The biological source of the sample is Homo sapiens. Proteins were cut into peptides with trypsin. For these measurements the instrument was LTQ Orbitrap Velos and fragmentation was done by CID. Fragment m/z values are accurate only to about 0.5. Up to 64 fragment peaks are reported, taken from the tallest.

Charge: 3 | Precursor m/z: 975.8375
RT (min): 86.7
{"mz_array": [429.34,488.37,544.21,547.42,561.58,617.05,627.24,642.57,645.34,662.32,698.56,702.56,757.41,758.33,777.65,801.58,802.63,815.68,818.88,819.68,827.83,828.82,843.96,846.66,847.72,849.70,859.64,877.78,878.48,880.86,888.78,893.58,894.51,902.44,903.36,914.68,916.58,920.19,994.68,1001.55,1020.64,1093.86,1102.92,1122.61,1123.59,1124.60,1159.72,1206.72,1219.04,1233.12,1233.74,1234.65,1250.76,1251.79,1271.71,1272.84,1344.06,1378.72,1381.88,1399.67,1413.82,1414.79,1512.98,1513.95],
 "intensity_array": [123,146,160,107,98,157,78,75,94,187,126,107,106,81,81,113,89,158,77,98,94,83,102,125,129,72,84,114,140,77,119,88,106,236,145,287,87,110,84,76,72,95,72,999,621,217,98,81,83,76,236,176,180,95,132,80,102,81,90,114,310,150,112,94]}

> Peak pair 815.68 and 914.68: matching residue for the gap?
Subtraction gives 99.00, which matches the residue mass of valine (V) (99.07).

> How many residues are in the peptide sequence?
26 amino acid residues.

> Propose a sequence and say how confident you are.
1. IKLMSELVSNGVQIYQFPTDDDTIAK - confident, 99%

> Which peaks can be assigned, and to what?
y5: 547.42
y6: 662.32
y7: 777.65
y8: 878.48
y9++: 488.37
y10: 1122.61
y11: 1250.76
y12: 1413.82
y14++: 827.83
y15++: 877.78
b6: 702.56
b7: 815.68
b8: 914.68
b9: 1001.55
b12: 1271.71
b13: 1399.67
b14: 1512.98
b14++: 757.41
b16++: 902.44
y6-NH3: 645.34
y14-H2O++: 818.88
b16-H2O++: 893.58
y10 iso1: 1123.59
y11 iso1: 1251.79
b12 iso1: 1272.84
y12 iso1: 1414.79
b14 iso1: 1513.95